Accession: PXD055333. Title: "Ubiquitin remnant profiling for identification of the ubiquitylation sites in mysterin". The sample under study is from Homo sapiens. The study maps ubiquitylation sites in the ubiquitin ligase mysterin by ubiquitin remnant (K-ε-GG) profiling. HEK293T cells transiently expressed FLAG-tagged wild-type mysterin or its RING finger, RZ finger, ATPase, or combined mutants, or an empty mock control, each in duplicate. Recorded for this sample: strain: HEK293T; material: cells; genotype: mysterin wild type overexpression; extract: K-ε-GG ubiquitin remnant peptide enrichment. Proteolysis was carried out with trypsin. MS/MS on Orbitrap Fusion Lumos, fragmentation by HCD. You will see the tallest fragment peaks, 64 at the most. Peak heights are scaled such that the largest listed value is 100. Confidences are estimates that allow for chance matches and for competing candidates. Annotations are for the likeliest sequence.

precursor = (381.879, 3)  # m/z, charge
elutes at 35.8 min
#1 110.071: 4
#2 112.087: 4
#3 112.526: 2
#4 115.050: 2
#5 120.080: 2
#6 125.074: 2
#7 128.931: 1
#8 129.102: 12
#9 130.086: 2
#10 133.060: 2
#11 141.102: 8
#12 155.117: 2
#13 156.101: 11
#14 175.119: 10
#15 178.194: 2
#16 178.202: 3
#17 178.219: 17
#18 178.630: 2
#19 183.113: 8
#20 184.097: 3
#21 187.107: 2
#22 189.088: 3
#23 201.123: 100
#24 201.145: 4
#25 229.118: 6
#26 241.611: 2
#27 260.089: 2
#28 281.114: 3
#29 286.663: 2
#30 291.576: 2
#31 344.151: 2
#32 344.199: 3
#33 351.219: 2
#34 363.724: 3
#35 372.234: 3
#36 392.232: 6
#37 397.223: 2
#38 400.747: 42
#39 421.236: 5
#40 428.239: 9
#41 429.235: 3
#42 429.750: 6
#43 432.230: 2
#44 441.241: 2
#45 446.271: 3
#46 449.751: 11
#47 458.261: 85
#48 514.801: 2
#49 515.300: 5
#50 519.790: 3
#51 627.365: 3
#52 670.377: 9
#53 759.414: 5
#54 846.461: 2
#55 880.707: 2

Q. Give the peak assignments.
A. 175.119 y1 +R, 344.199 y4^2 +K(+114.04)NR, 400.747 y5^2 +L, 458.261 y6^2 +D, 514.801 y7^2 +I, 229.118 b2 +DI, 428.239 y3-NH3, 670.377 y4-NH3, 392.232 y5-NH3^2, 449.751 y6-NH3^2, 201.123 a2, 112.087 imm. R-NH3

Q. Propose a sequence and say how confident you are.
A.
- DIDLK(+114.04)NRR (prob. 99%)